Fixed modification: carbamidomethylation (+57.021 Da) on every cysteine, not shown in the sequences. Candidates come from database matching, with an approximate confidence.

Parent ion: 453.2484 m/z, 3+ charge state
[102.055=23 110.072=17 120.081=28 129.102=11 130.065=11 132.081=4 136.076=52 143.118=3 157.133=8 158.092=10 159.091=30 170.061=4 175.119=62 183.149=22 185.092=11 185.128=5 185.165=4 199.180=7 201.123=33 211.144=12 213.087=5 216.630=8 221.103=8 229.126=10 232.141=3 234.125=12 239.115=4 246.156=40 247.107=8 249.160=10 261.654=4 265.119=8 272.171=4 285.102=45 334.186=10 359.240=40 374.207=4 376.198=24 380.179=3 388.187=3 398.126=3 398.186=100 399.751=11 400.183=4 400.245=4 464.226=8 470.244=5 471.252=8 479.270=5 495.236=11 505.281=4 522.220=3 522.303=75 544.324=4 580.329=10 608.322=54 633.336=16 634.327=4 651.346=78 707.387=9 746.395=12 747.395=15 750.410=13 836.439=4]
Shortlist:
#1 M(ox)HLPLVEYLAR - 99%
Modified residues: oxidation on M1 | Formula: C62H100N16O16S | Calculated monoisotopic mass: 1356.7224 Da | Share of listed intensity explained: 69% | Bond coverage: 9 of 10 | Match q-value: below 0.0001 | Protein: SigH putative RNA polymerase sigma factor (sigH, Q0RD56) | Organism: Frankia alni | Observed mass: 1356.723 Da | Order not fixed by the main ion series: M1-H2
Fragment assignments:
[102.055=23 [imm(E)] 110.072=17 [imm(H)] 120.081=28 [unassigned] 129.102=11 [unassigned] 130.065=11 [unassigned] 132.081=4 [unassigned] 136.076=52 [imm(Y)] 143.118=3 [unassigned] 157.133=8 [int. LA-CO] 158.092=10 [y1-NH3] 159.091=30 [unassigned] 170.061=4 [unassigned] 175.119=62 [y1] 183.149=22 [int. LP-CO] 185.092=11 [unassigned] 185.128=5 [int. LA] 185.165=4 [unassigned] 199.180=7 [unassigned] 201.123=33 [unassigned] 211.144=12 [int. LP] 213.087=5 [unassigned] 216.630=8 [unassigned] 221.103=8 [b2-CH4SO] 229.126=10 [unassigned] 232.141=3 [unassigned] 234.125=12 [unassigned] 239.115=4 [b4-H2O^2] 246.156=40 [y2] 247.107=8 [unassigned] 249.160=10 [unassigned] 261.654=4 [y4^2] 265.119=8 [unassigned] 272.171=4 [unassigned] 285.102=45 [b2] 334.186=10 [b3-CH4SO] 359.240=40 [y3] 374.207=4 [unassigned] 376.198=24 [unassigned] 380.179=3 [b3-H2O] 388.187=3 [unassigned] 398.126=3 [unassigned] 398.186=100 [b3] 399.751=11 [unassigned] 400.183=4 [unassigned] 400.245=4 [unassigned] 464.226=8 [unassigned] 470.244=5 [unassigned] 471.252=8 [unassigned] 479.270=5 [unassigned] 495.236=11 [b4] 505.281=4 [y4-NH3] 522.220=3 [unassigned] 522.303=75 [y4] 544.324=4 [b5-CH4SO] 580.329=10 [a5] 608.322=54 [b5] 633.336=16 [y5-H2O] 634.327=4 [unassigned] 651.346=78 [y5] 707.387=9 [b6] 746.395=12 [unassigned] 747.395=15 [unassigned] 750.410=13 [y6] 836.439=4 [b7]]

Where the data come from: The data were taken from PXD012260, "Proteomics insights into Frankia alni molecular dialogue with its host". Biological source: Frankia alni ACN14a. Sample conditions: strain: ACN14a. The proteins underwent trypsin digestion. Acquisition instrument: Q Exactive.